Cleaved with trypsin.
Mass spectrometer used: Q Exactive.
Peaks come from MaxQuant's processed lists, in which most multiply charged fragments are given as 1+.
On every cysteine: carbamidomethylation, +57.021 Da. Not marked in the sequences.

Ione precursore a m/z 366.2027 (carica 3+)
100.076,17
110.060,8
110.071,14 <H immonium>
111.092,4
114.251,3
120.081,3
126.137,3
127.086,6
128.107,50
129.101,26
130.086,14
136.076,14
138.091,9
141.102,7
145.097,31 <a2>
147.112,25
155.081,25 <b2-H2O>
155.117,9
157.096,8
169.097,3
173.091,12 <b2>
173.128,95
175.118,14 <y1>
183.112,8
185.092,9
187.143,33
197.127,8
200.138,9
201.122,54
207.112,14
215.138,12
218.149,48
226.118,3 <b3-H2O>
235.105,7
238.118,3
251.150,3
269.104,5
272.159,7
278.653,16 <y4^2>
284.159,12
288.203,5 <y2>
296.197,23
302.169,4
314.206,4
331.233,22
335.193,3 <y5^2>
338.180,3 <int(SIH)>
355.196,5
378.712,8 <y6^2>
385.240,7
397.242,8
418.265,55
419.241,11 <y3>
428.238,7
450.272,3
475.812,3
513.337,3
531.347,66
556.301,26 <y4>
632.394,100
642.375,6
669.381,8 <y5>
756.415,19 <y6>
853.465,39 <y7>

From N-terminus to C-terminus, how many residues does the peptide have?
The peptide is 10 residues long.

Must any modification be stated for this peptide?
No, there is none to report.

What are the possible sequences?
ATAPSIHMIR, 99%

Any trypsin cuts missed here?
Missed sites: 0.

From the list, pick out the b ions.
b2.

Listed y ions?
y1, y2, y3, y4, y5, y6 and y7.

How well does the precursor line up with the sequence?
The m/z should be 366.2026 in theory, so the error is +0.3 ppm.